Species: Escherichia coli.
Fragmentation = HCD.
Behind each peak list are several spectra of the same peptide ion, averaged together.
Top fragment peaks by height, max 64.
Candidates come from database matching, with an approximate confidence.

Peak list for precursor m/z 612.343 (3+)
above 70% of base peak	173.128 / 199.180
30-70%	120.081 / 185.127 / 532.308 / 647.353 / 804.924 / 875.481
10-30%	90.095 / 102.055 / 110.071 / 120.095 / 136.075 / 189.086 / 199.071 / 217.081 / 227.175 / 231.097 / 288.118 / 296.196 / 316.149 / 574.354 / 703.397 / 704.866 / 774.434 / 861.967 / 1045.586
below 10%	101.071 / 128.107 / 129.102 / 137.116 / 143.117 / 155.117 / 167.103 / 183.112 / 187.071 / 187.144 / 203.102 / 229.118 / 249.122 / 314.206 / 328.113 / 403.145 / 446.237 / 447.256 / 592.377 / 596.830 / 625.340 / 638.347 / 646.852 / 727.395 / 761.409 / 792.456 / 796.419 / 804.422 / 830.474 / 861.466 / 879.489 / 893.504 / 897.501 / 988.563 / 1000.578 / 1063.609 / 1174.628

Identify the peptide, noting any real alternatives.
ILSIDTEGLTAEQIR(+10)R(+10) (99%)

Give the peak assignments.
199.180 = a2, 185.127 = y1, 647.353 = y11 2+, 804.924 = y14 2+, 532.308 = y9 2+, 227.175 = b2, 704.866 = y12 2+, 217.081 = int. DT, 316.149 = int. SID, 296.196 = b3-H2O, 288.118 = int. TEG, 199.071 = int. DT-H2O, 189.086 = int. DT-CO, 861.967 = y15 2+ M+1, 231.097 = int. TE, 102.055 = Imm-E, 203.102 = int. TE-CO, 893.504 = y7, 229.118 = int. ID, 596.830 = y10 2+, 592.377 = y4, 861.466 = y15 2+, 1063.609 = y9, 101.071 = Imm-Q, 761.409 = y13 2+, 403.145 = int. DTEG, 314.206 = b3, 187.071 = int. EG, 792.456 = y6, 638.347 = y11-H2O 2+, 447.256 = y7 2+

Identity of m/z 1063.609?
m/z 1063.609 is y9: the last 9 residues (GLTAEQIRR), charge 1+.